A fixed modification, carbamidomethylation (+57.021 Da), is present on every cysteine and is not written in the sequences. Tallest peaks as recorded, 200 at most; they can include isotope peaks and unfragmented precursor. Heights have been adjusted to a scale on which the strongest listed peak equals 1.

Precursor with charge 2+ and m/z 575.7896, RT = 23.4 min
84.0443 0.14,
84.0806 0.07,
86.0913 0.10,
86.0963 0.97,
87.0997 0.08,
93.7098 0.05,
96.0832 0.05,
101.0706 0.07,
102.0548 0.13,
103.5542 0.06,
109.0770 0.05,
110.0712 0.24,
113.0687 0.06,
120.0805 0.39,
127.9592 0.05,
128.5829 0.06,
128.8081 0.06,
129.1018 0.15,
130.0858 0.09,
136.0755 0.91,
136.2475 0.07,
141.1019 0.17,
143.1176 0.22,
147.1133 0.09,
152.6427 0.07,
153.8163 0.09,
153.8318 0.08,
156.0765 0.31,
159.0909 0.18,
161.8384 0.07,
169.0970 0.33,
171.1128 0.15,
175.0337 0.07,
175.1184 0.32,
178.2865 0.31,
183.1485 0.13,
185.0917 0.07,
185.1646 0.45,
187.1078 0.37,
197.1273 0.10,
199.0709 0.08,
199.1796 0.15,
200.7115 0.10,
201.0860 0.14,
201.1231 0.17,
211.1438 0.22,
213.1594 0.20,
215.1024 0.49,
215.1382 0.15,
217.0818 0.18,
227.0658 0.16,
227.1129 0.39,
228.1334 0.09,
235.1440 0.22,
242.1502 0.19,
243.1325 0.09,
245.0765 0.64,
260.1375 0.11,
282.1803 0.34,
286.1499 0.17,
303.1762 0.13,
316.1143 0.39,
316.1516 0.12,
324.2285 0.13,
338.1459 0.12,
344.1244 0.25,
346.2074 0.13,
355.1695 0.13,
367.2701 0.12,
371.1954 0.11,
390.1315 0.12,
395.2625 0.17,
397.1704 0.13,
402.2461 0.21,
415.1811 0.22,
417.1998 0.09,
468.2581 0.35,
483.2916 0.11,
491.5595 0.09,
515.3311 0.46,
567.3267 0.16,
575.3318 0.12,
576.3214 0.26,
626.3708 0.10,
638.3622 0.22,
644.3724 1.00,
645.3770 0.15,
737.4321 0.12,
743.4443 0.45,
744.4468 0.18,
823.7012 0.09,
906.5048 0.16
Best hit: EDYVELVQR
Reliability: 0.99
Mods: none | Elemental formula: C50H79N13O18 | Precursor mass error: -1.7 ppm | Share of listed intensity explained: 36% | Bonds covered: 7 of 8 | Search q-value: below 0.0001 | Source protein: Multifunctional procollagen lysine hydroxylase and glycosyltransferase LH3 (PLOD3, O60568) | Residues: 442-450 | Specificity: one end was not made by the enzyme | Order taken from the database: E1-D2
Fragment matches: 644.3724 y5, 86.0963 immonium L/I, 136.0755 immonium Y, 245.0765 b2, 515.3311 y4, 743.4443 y6, 175.1184 y1, 402.2461 y3, 217.0818 a2, 744.4468 y6 isotope, 286.1499 y2-NH3, 906.5048 y7, 227.0658 b2-H2O, 645.3770 y5 isotope, 84.0443 immonium E-H2O, 102.0548 a1, 303.1762 y2, 390.1315 b3-H2O, 87.0997 immonium L/I isotope, 101.0706 immonium Q

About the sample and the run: Sample: Homo sapiens. Conditioned media from leader and follower cultures; label-free LC-MS/MS proteomics on Orbitrap Fusion Lumos, searched against human UniProtKB/Swiss-Prot. Experimental condition: material: conditioned medium; strain: leader subpopulation. The protease used was trypsin. Spectra were recorded on Thermo Orbitrap Fusion Lumos Tribrid using HCD fragmentation.